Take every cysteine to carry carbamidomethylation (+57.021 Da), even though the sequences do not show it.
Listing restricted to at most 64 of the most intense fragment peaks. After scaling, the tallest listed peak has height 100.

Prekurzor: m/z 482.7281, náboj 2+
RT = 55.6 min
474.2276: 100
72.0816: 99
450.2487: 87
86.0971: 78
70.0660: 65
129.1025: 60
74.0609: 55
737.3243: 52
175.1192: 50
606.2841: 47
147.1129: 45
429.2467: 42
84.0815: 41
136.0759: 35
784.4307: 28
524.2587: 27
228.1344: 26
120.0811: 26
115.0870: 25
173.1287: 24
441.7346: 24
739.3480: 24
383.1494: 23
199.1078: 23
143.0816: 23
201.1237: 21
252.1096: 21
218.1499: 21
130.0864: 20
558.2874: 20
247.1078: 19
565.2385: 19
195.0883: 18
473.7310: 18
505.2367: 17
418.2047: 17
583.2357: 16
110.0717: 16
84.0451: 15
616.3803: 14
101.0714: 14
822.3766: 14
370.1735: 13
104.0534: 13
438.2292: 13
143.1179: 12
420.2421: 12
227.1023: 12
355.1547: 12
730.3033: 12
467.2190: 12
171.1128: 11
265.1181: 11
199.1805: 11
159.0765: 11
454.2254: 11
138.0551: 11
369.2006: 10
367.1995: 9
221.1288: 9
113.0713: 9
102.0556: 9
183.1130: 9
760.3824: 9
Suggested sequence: AGVMTNSER
Confidence: 90%
PTMs: none | Intensity explained: 24% | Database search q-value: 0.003 | Residues the ladder does not order: A1-V3, N6-E8
Assignments: immonium V = 72.0816, immonium T = 74.0609, immonium E-H2O = 84.0451, a2 = 101.0714, immonium E = 102.0556, immonium M = 104.0534, y1 = 175.1192, b3 = 228.1344, y4 = 505.2367, y5 = 606.2841, y6 = 737.3243

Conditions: The peptides come from proteins digested with trypsin. The fragmentation method was HCD, and the measurements were made on Q Exactive.